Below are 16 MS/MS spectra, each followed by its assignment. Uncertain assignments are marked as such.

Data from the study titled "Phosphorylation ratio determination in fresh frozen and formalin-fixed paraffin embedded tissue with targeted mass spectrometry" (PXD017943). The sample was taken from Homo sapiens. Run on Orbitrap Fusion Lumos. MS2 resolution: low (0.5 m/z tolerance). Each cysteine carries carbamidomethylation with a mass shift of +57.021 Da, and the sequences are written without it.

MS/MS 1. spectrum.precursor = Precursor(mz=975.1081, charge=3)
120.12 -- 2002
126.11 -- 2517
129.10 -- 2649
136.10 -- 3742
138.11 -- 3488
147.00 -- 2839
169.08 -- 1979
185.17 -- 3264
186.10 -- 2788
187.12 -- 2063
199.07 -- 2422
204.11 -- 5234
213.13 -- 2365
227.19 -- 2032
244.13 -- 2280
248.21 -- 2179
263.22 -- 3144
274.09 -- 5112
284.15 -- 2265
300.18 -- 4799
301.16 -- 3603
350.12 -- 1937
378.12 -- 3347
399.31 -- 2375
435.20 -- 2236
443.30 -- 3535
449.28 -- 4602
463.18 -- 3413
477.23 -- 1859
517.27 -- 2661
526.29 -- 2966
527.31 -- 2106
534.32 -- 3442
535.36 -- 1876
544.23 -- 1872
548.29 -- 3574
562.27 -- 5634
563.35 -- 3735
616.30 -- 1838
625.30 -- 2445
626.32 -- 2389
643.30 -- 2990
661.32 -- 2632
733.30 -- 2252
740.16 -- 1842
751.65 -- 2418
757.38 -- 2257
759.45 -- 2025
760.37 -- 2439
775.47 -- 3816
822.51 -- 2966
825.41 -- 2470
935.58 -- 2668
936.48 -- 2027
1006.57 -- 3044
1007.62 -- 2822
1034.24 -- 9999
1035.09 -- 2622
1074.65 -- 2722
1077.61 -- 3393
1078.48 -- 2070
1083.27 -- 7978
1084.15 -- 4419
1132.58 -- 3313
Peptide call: not identified
Measured neutral mass: 2922.302 Da

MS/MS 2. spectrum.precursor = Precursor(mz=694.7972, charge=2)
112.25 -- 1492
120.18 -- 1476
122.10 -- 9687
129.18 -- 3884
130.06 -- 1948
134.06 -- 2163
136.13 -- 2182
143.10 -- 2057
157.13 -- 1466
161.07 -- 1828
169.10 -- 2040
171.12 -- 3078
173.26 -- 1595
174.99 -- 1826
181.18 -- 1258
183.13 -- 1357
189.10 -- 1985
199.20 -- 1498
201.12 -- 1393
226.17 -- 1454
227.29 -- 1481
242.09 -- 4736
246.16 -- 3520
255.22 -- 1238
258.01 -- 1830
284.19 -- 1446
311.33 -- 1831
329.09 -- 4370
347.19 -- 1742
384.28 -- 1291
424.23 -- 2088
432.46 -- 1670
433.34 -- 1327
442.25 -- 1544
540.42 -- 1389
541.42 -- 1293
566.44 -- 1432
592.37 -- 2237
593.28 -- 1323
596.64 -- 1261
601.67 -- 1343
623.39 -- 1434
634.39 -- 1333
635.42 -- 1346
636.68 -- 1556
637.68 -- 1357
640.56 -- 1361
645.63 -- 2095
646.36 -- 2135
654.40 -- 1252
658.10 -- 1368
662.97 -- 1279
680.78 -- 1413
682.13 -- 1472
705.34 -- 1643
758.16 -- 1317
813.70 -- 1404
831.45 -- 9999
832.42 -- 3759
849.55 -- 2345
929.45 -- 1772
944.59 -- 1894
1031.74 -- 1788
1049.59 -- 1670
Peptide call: TSASIGS(+79.97)LCADAR (98%)
Measured neutral mass: 1387.580 Da; Residues whose order the peaks leave open: T1-S2, A3-S4, G6-S7, C9-D11
Annotation: {"y(1)": 174.99, "y(2)": 246.16, "y(5)": 592.37, "y(6)": 705.34, "y(8)": 929.45, "b(2)": 189.10, "b(4)": 347.19, "y(1)-18": 157.13, "y(8)-98": 831.45, "y(9)-98": 944.59, "b(2)-18": 171.12, "b(3)-18": 242.09, "b(4)-18": 329.09, "b(5)-18": 442.25, "a(2)": 161.07, "y(8)-98+i": 832.42}

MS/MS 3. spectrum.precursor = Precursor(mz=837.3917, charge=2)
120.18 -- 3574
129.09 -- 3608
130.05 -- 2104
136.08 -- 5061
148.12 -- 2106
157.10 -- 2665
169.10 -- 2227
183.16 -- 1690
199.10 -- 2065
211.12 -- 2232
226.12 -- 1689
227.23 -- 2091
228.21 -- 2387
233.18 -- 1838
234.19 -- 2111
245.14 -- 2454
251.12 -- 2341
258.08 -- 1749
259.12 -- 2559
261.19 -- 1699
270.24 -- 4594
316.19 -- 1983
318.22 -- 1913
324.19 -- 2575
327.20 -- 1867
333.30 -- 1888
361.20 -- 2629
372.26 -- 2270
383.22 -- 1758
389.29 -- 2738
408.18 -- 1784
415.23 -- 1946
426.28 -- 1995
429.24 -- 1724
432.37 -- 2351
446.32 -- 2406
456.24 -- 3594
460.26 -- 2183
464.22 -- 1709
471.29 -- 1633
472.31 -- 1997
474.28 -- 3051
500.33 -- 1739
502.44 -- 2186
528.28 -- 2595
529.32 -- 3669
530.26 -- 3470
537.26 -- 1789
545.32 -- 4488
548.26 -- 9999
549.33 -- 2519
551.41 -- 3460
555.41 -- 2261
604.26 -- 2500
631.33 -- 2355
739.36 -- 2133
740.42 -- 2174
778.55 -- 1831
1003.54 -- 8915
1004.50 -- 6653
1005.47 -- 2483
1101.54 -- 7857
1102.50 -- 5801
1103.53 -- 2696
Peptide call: GVLFGVPGAFT(+79.97)PGCSK (99%)
Measured neutral mass: 1672.769 Da; Residues whose order the peaks leave open: G1-V2, F4-G5, P7-T11, P12-C14, S15-K16
Annotation: {"y(2)": 234.19, "y(5)": 548.26, "y(10)": 1101.54, "y(10)^2": 551.41, "b(2)": 157.10, "b(3)": 270.24, "b(5)": 474.28, "y(6)-98": 631.33, "y(10)-98": 1003.54, "b(5)-18": 456.24, "b(6)-18": 555.41, "a(2)": 129.09, "a(4)": 389.29, "a(5)": 446.32, "imm. F": 120.18, "y(5)+i": 549.33, "y(10)+i": 1102.50}

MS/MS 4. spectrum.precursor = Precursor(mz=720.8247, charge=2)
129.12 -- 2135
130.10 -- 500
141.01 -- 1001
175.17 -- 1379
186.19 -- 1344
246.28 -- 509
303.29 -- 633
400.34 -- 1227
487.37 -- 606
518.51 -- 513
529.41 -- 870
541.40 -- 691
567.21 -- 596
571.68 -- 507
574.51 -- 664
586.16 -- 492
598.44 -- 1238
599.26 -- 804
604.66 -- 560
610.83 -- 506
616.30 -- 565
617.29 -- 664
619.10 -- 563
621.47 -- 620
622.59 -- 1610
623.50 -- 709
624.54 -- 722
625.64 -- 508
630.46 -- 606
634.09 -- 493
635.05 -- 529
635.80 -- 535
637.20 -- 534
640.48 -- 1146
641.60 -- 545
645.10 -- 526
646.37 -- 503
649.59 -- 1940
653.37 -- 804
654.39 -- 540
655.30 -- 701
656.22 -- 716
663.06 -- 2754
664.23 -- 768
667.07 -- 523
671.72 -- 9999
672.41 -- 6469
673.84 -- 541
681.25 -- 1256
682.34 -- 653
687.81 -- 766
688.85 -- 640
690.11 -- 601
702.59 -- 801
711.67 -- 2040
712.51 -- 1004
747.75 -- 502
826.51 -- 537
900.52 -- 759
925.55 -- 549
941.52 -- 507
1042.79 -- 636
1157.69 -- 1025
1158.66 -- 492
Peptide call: GAGM(+15.99)AGPGGLARSS(+79.97)R (65%); GAGM(+15.99)AGPGGLARS(+79.97)SR (30%)
The site of the modification is ambiguous.
Measured neutral mass: 1439.635 Da
Annotation (best match): {"y(1)": 175.17, "y(5)": 656.22, "y(7)": 826.51, "b(2)": 129.12, "b(3)": 186.19, "y(4)-98": 487.37, "y(4)-18": 567.21, "y(12)-98": 1157.69, "prec-98^2": 671.72, "prec-18^2": 711.67, "y(12)-98+i": 1158.66}

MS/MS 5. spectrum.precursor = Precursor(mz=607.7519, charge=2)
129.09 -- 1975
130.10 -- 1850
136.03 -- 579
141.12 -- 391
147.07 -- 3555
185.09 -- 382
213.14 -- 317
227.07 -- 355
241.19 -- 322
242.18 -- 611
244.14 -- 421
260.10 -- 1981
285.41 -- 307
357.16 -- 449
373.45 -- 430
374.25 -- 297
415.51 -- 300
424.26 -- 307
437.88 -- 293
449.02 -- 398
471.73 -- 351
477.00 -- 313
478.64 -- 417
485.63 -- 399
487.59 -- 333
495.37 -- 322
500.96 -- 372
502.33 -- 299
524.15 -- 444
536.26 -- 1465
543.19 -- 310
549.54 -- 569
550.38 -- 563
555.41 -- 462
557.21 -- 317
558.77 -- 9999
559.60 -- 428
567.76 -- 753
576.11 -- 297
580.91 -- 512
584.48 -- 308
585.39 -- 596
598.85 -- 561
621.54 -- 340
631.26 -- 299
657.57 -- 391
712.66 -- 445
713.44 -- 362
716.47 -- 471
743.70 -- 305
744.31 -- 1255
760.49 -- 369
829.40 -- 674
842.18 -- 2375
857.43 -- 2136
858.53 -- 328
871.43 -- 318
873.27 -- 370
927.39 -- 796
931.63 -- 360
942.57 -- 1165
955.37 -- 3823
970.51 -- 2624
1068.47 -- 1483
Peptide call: unassigned
Measured neutral mass: 1213.489 Da

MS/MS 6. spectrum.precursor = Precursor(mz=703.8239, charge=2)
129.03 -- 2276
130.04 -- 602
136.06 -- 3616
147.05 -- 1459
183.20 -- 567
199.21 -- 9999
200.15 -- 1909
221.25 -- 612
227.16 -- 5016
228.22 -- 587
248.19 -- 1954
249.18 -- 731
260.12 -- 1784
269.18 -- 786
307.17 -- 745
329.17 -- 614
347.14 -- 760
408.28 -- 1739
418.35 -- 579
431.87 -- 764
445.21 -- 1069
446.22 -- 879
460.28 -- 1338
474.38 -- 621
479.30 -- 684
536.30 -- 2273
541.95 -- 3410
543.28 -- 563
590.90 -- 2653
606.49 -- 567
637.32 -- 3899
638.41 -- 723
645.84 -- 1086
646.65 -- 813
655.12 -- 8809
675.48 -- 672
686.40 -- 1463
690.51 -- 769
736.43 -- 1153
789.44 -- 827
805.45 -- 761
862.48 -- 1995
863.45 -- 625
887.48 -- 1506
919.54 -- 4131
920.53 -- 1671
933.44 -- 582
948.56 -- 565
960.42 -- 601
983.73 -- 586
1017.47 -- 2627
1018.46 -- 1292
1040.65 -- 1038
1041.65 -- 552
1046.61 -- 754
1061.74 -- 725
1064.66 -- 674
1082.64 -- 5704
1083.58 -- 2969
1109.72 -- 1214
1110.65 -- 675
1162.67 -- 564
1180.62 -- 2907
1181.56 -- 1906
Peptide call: IIYGGS(+79.97)VTGATCK (99%)
Measured neutral mass: 1405.633 Da; Residues whose order the peaks leave open: G5-S6
Annotation: {"y(1)": 147.05, "y(2)": 307.17, "y(3)": 408.28, "y(4)": 479.30, "y(5)": 536.30, "y(6)": 637.32, "y(7)": 736.43, "y(9)": 960.42, "y(10)": 1017.47, "y(11)": 1180.62, "y(11)^2": 590.90, "b(2)": 227.16, "y(8)-98": 805.45, "y(9)-98": 862.48, "y(9)-98^2": 431.87, "y(10)-98": 919.54, "y(10)-98^2": 460.28, "y(11)-98": 1082.64, "y(11)-98^2": 541.95, "b(12)-98": 1162.67, "a(2)": 199.21, "prec-98^2": 655.12, "imm. Y": 136.06, "y(6)+i": 638.41, "y(9)-98+i": 863.45, "y(10)-98+i": 920.53, "y(10)+i": 1018.46, "y(11)-98+i": 1083.58, "y(11)+i": 1181.56}

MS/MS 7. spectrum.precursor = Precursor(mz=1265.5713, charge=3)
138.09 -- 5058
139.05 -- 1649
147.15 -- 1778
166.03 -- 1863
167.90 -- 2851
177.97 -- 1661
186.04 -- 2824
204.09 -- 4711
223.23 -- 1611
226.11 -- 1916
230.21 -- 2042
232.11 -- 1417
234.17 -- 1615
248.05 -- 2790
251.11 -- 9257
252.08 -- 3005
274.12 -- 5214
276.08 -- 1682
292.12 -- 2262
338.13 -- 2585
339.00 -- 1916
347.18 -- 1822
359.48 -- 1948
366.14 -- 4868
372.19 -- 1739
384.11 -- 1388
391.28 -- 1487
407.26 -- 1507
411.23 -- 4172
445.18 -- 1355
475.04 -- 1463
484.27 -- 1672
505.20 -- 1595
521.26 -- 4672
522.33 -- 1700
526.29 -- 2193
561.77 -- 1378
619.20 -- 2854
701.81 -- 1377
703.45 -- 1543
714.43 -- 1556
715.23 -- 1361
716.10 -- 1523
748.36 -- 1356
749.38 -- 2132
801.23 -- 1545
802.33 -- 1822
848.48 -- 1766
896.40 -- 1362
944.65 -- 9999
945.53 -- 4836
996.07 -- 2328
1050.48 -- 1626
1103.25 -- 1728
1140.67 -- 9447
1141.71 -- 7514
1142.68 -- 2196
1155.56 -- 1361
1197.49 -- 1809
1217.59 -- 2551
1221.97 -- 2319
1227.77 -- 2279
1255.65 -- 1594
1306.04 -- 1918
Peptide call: LHSS(+79.97)NPNLCADIEFQTPPSHLTDPLESSTDYTK (75%); LHS(+79.97)SNPNLCADIEFQTPPSHLTDPLESSTDYTK (20%)
The site of the modification is ambiguous.
Measured neutral mass: 3793.692 Da
Annotation (best match): {"y(1)": 147.15, "y(2)": 248.05, "y(3)": 411.23, "y(4)": 526.29, "y(6)": 714.43, "y(7)": 801.23, "y(10)": 1140.67, "y(11)": 1255.65, "y(16)^2": 896.40, "y(17)^2": 944.65, "b(2)": 251.11, "b(3)": 338.13, "b(4)": 505.20, "b(5)": 619.20, "b(12)^2": 701.81, "b(4)-98": 407.26, "b(4)-98^2": 204.09, "b(5)-98": 521.26, "a(2)": 223.23, "a(7)": 802.33, "b(5)-98+i": 522.33, "y(10)+i": 1141.71}

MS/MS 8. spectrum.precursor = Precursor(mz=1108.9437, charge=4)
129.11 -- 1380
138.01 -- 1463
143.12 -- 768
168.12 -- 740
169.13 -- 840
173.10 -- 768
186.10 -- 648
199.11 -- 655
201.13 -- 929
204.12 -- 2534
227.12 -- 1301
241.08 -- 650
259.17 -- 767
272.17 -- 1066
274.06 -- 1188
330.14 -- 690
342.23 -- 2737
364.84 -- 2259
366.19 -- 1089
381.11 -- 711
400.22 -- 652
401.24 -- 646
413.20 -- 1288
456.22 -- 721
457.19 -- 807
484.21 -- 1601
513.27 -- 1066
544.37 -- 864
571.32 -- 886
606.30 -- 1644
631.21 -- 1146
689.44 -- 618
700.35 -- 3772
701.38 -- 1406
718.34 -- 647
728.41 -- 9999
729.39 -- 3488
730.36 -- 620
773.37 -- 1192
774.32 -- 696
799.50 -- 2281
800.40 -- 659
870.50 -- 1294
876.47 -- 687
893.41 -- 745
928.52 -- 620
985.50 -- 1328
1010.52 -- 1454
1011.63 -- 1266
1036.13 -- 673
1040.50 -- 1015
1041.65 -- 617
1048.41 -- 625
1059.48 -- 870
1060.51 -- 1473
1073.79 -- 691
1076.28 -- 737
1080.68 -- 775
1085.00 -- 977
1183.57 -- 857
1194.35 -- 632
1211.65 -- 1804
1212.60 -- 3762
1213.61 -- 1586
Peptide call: unknown
Measured neutral mass: 4431.746 Da

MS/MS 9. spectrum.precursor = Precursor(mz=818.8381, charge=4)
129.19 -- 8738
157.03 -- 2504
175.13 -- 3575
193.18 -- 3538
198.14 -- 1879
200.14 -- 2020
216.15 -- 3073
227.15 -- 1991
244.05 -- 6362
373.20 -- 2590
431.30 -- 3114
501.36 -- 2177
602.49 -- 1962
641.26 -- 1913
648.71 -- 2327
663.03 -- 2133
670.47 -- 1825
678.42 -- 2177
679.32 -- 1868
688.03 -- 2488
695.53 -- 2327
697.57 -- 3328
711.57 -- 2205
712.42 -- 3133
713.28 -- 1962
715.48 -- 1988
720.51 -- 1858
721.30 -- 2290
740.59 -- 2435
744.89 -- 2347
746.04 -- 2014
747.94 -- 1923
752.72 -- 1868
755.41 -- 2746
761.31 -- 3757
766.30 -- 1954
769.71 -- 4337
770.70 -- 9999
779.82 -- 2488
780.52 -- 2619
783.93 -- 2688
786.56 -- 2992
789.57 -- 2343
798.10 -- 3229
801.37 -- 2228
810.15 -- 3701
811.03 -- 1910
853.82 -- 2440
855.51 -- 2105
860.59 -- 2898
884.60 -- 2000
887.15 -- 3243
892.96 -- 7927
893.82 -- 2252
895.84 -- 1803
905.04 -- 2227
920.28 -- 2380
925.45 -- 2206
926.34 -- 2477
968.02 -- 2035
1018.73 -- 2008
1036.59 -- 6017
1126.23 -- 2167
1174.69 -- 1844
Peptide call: unidentified
Measured neutral mass: 3271.323 Da

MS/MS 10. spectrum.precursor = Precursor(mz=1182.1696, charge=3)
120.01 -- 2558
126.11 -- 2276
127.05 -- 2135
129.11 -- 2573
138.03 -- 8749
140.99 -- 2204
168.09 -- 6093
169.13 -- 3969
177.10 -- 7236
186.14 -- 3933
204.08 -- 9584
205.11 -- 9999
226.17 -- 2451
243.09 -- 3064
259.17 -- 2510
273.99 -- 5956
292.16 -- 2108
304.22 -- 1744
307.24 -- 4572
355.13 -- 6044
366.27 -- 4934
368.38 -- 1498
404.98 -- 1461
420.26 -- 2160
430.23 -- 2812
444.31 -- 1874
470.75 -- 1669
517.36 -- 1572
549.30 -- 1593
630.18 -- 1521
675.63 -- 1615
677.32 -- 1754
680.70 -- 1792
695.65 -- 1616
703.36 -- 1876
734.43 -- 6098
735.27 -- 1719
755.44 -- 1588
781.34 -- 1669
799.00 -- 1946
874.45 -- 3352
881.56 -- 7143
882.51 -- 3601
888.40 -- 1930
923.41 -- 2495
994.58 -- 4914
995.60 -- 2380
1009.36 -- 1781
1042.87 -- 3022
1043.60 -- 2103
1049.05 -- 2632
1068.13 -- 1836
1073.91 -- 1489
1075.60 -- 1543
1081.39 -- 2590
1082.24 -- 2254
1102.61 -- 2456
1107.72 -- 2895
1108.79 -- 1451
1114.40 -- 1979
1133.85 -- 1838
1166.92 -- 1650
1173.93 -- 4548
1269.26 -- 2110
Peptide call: not identified
Measured neutral mass: 3543.487 Da

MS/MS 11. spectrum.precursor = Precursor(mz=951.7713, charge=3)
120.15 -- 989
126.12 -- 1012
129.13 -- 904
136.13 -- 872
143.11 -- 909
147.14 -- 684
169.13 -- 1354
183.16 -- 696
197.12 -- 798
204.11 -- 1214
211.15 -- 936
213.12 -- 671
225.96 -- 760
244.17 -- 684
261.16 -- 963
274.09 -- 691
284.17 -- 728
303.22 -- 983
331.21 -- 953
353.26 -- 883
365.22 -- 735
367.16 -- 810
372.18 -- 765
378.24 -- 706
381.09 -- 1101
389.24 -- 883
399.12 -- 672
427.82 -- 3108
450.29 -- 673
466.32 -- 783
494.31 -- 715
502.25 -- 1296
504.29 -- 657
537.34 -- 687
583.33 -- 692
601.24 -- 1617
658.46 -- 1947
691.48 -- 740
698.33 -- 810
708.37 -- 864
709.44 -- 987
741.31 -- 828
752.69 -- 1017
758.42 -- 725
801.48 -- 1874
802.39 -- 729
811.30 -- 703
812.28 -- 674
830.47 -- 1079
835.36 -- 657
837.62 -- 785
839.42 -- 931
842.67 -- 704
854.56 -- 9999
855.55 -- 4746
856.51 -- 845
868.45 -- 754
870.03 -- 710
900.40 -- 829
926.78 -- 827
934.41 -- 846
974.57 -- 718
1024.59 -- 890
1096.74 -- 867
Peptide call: no peptide assigned
Measured neutral mass: 2852.292 Da

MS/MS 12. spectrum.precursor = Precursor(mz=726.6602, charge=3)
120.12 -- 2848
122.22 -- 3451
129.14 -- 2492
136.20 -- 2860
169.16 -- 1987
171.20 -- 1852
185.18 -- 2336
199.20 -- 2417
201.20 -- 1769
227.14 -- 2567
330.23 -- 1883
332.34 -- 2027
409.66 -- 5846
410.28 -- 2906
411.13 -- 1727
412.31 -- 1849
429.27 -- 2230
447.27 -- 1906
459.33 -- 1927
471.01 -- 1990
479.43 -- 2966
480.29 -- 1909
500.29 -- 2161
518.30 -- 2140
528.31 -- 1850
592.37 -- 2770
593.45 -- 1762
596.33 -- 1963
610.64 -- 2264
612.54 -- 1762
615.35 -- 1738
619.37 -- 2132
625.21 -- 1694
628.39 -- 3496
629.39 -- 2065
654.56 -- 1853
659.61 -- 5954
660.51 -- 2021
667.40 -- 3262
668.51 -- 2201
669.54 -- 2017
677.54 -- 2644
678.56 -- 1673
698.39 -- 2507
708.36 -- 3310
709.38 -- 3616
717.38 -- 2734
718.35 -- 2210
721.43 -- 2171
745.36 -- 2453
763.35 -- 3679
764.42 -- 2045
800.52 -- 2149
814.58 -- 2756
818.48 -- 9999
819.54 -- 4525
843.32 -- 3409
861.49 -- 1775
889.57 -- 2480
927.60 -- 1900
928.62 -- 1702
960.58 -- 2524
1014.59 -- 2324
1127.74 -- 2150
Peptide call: LDTFCGS(+79.97)PPYAAPELFQGK (80%); LDT(+79.97)FCGSPPYAAPELFQGK (20%)
The site of the modification is ambiguous.
Measured neutral mass: 2176.959 Da
Annotation (best match): {"y(3)": 332.34, "y(5)": 592.37, "y(6)": 721.43, "y(7)": 818.48, "y(7)^2": 409.66, "y(8)": 889.57, "y(9)": 960.58, "y(12)^2": 659.61, "b(3)": 330.23, "b(9)^2": 528.31, "y(1)-18": 129.14, "y(7)-18": 800.52, "b(4)-18": 459.33, "b(5)-18": 619.37, "b(7)-98": 763.35, "b(7)-18": 843.32, "b(11)-98^2": 596.33, "a(2)": 201.20, "b(9)-98^2 or y(4)": 479.43, "imm. F": 120.12, "imm. Y": 136.20, "b(7)-98+i": 764.42, "y(7)+i": 819.54}

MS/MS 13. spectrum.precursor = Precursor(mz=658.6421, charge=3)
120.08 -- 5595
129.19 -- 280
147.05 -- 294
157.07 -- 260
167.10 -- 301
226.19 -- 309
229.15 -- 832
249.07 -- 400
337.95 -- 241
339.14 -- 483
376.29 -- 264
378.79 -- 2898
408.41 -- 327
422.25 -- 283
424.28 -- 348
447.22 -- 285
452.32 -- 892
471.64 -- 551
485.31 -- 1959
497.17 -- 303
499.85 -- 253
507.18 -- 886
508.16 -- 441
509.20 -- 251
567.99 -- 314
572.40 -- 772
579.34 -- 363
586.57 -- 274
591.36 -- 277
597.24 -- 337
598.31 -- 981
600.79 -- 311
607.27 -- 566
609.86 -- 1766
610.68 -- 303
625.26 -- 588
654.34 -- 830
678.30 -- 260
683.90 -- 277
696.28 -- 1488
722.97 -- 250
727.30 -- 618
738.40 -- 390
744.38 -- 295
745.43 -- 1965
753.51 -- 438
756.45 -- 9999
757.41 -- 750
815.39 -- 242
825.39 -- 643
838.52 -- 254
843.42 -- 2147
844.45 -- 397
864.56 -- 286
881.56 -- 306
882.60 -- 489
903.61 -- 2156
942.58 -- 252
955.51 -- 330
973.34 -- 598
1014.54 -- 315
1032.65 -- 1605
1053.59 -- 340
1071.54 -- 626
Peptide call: CS(+79.97)PTVAFVEFPSSPQLK (90%); CSPT(+79.97)VAFVEFPSSPQLK (10%)
The site of the modification is ambiguous.
Measured neutral mass: 1972.904 Da; Residues whose order the peaks leave open: C1-V5, P11-S12, P14-K17
Annotation (best match): {"y(4)": 485.31, "y(5)": 572.40, "y(7)": 756.45, "y(7)^2": 378.79, "y(8)": 903.61, "y(8)^2": 452.32, "y(9)": 1032.65, "b(5)": 625.26, "b(6)": 696.28, "b(7)": 843.42, "b(9)": 1071.54, "y(1)-18": 129.19, "y(9)-18": 1014.54, "b(5)-18": 607.27, "b(6)-98": 598.31, "b(6)-18": 678.30, "b(7)-18": 825.39, "b(7)-98 or b(13)^2": 745.43, "imm. F": 120.08, "y(7)+i": 757.41}

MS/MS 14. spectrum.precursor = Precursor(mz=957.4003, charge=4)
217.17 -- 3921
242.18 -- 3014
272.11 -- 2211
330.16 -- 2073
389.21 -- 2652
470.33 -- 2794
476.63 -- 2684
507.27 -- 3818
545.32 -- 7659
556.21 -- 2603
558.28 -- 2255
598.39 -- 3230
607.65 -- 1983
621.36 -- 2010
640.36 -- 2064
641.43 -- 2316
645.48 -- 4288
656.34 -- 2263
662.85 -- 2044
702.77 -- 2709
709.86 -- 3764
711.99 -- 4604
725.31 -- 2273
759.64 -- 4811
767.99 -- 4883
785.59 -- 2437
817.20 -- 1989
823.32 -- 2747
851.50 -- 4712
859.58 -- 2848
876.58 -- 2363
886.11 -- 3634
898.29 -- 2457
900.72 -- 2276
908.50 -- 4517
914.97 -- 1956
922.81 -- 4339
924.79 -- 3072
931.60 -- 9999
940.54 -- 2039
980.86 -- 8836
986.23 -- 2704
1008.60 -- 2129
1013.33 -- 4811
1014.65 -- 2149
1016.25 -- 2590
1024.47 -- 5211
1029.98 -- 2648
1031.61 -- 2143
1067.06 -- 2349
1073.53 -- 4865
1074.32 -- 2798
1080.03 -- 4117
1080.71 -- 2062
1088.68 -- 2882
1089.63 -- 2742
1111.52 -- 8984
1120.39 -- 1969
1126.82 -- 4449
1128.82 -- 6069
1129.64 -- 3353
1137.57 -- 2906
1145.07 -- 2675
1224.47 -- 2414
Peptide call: RGS(+79.97)DAS(+79.97)DFDISEIQSVCS(+79.97)DVETVPQTHRPTPR (85%); RGS(+79.97)DAS(+79.97)DFDISEIQS(+79.97)VCSDVETVPQTHRPTPR (5%)
The site of the modification is ambiguous.
Measured neutral mass: 3825.572 Da; Residues whose order the peaks leave open: R1-D9, E12-I13, T22-V23, P24-R28, P29-T30, P31-R32
Annotation (best match): {"y(2)": 272.11, "y(4)": 470.33, "y(9)^2": 545.32, "y(11)^2": 645.48, "y(12)^2": 709.86, "y(13)^2": 759.64, "y(14)^2": 817.20, "y(16)^2": 980.86, "y(17)^2": 1029.98, "y(18)^2": 1073.53, "y(19)^2": 1137.57, "b(9)^2": 556.21, "b(10)": 1224.47, "b(11)^2": 656.34, "b(17)^2": 1014.65, "y(16)-98^2": 931.60, "y(18)-98^2": 1024.47, "y(20)-98^2": 1145.07, "b(8)-98": 898.29, "b(9)-98": 1013.33, "b(9)-98^2": 507.27, "y(28)^3 or b(9)": 1111.52}

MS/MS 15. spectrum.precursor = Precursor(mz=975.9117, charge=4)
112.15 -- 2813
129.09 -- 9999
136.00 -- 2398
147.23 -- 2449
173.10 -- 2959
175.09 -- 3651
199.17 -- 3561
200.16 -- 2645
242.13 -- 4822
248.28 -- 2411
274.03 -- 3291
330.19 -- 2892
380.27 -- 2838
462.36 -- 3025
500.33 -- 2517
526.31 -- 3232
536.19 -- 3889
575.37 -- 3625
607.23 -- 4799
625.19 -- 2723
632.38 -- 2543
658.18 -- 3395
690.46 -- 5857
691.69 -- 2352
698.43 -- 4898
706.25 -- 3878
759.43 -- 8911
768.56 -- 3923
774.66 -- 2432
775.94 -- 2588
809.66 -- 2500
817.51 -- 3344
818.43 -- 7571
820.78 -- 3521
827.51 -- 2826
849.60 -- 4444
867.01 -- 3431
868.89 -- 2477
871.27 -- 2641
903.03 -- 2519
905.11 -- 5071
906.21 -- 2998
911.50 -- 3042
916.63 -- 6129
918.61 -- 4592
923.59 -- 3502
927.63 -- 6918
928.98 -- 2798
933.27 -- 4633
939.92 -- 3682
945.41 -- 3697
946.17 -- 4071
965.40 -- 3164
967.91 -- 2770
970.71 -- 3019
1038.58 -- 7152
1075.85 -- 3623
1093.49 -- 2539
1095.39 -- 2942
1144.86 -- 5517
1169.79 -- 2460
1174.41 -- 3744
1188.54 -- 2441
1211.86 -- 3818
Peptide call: no peptide assigned
Measured neutral mass: 3899.618 Da

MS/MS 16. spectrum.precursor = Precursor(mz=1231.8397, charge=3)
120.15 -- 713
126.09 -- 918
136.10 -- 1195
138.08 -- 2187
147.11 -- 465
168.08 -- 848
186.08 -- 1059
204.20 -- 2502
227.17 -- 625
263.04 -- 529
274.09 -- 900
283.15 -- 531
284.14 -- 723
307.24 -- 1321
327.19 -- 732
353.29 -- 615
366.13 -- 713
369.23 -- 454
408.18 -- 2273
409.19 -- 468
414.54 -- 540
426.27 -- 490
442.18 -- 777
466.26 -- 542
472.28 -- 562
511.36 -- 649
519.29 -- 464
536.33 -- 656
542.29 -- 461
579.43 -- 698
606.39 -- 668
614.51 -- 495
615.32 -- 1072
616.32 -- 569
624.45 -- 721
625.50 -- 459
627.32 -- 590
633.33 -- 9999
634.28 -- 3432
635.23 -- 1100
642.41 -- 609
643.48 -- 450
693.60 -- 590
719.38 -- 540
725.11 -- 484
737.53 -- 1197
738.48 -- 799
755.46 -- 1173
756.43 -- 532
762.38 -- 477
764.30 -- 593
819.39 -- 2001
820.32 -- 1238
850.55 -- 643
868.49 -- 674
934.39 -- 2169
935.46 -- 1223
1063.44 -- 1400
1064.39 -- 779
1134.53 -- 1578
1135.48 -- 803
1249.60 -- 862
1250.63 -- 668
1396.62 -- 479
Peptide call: GLLGTSLLLDTVES(+79.97)ES(+79.97)DDEYFDAEDGEPQTCK (25%); GLLGTSLLLDT(+79.97)VES(+79.97)ESDDEYFDAEDGEPQTCK (20%); GLLGTSLLLDT(+79.97)VESES(+79.97)DDEYFDAEDGEPQTCK (20%); GLLGTSLLLDTVES(+79.97)ESDDEY(+79.97)FDAEDGEPQTCK (10%); something unlisted (25%)
The site of the modification is ambiguous.
Measured neutral mass: 3692.497 Da
Annotation (best match): {"y(1)": 147.11, "y(2)": 307.24, "y(3)": 408.18, "y(4)": 536.33, "y(5)": 633.33, "y(6)": 762.38, "y(7)": 819.39, "y(8)": 934.39, "y(9)": 1063.44, "y(10)": 1134.53, "y(11)": 1249.60, "y(12)": 1396.62, "b(3)": 284.14, "b(5)": 442.18, "b(7)": 642.41, "b(8)": 755.46, "b(9)": 868.49, "y(4)-17": 519.29, "y(5)-18": 615.32, "b(6)-18": 511.36, "b(7)-18": 624.45, "b(8)-18": 737.53, "b(9)-18": 850.55, "imm. F": 120.15, "imm. Y": 136.10, "y(3)+i": 409.19, "y(5)+i": 634.28, "b(8)+i": 756.43, "y(7)+i": 820.32, "y(8)+i": 935.46, "y(9)+i": 1064.39, "y(10)+i": 1135.48, "y(11)+i": 1250.63}